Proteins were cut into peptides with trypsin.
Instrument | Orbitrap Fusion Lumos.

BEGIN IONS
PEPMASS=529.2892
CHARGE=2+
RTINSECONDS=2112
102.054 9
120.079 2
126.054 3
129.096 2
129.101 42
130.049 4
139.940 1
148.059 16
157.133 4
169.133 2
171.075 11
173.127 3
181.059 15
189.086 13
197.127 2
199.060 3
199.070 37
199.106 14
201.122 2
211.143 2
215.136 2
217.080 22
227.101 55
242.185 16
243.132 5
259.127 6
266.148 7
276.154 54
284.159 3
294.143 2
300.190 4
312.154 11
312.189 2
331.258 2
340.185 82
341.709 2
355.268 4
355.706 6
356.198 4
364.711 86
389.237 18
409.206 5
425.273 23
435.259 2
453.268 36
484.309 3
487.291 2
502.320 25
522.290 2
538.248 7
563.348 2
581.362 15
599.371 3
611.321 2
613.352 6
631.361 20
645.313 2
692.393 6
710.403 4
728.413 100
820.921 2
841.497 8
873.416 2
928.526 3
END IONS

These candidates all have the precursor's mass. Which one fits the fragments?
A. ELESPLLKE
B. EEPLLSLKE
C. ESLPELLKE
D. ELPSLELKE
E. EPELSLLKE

C
b and y ions matched: 8 for A, 4 for B, 10 for C, 7 for D and 6 for E.

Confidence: confident
Peak labels: 102.054: a1 | 130.049: y1-18 | 148.059: y1 | 173.127: SL-28 internal | 189.086: a2 | 199.070: b2-18 | 199.106: PE-28 internal | 201.122: SL internal | 211.143: LP internal | 215.136: EL-28 internal | 217.080: b2 | 227.101: PE internal | 242.185: LK internal | 243.132: EL internal | 259.127: y2-17 | 276.154: y2 | 312.154: b3-18 | 340.185: LPE internal | 355.268: LLK internal | 355.706: y6-18^2+ | 356.198: y6-17^2+ | 364.711: y6^2+ | 389.237: y3 | 409.206: b4-18 | 453.268: LPEL internal | 484.309: y4-18 | 502.320: y4 | 538.248: b5-18 | 581.362: PELLK internal | 613.352: y5-18 | 631.361: y5 | 710.403: y6-18 | 728.413: y6 | 841.497: y7 | 928.526: y8